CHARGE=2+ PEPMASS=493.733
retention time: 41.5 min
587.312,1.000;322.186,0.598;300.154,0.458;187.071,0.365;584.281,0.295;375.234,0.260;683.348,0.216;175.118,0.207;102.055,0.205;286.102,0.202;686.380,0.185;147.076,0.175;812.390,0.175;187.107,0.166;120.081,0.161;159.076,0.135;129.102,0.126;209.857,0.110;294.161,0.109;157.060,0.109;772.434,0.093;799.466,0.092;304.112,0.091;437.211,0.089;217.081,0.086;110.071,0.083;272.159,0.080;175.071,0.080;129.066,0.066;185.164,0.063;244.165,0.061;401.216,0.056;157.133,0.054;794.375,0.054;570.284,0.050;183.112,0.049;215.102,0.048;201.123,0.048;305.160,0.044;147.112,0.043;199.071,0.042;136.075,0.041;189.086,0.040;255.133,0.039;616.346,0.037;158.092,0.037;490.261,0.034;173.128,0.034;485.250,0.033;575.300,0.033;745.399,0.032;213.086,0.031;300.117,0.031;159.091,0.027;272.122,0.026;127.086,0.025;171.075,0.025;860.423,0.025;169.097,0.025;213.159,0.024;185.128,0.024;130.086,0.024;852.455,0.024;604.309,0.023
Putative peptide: SSEVFDFR (confidence 99%)
Elemental formula: C44H63N11O15
Monoisotopic mass: 985.4505 Da
Cleavages seen: 6 of 7
Fragment assignments:
* 102.06 = imm. E
* 120.08 = imm. F
* 147.08 = a2+
* 157.06 = b2-H2O+
* 158.09 = y1-NH3+
* 175.07 = b2+
* 175.12 = y1+
* 286.10 = b3-H2O+
* 304.11 = b3+
* 305.16 = y2-NH3+
* 322.19 = y2+
* 437.21 = y3+
* 584.28 = y4+
* 683.35 = y5+
* 794.38 = y6-H2O+
* 812.39 = y6+

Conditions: Origin (species): Actinia fragacea. Conditions of this sample: extract: SDT buffer protein extract, trypsin digest. Digestion protease: trypsin. Instrument of acquisition: Q Exactive HF.